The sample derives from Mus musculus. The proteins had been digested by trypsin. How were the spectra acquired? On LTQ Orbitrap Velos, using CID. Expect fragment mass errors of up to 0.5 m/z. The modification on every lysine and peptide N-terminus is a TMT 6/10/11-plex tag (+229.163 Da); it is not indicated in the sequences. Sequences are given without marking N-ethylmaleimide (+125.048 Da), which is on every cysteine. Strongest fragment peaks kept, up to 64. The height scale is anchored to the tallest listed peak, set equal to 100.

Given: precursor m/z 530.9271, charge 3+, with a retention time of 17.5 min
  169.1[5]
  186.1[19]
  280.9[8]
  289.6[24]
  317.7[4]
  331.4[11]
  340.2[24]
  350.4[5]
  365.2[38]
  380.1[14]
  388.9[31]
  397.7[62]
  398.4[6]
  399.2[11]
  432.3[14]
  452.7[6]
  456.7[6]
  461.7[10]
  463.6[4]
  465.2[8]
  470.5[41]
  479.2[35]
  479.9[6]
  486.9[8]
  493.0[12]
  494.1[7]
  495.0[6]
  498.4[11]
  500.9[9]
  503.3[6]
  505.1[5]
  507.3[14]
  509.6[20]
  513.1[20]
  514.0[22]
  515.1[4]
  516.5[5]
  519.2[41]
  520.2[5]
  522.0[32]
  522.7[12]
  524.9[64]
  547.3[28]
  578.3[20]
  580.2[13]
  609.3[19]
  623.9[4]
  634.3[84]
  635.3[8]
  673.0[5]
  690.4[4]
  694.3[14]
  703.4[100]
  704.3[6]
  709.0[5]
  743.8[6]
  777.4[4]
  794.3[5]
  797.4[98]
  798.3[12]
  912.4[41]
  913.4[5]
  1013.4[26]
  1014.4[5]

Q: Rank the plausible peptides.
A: NAYTDYSDSVAR (prob. 99%)

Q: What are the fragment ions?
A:
b3++ 289.6
y6++ 317.7
b4++ 340.2
b5++ 397.7
y7++ 399.2
y4+ 432.3
y8++ 456.7
b6++ 479.2
y9-H2O++ 498.4
y9++ 507.3
b7-H2O++ 514.0
b7++ 522.7
parent-H2O+++ 524.9
y5+ 547.3
b3+ 578.3
b9++ 623.9
y6+ 634.3
y6+ isotope 635.3
b11++ 709.0
b5-NH3+ 777.4
b5+ 794.3
y7+ 797.4
y7+ isotope 798.3
y8+ 912.4
y8+ isotope 913.4
y9+ 1013.4
y9+ isotope 1014.4

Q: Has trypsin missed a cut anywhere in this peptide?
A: None were missed.

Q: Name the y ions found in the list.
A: y4, y5, y6, y7, y8 and y9.

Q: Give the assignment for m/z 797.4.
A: The peak at m/z 797.4 belongs to y7+, i.e. the last 7 residues (YSDSVAR), charge 1+.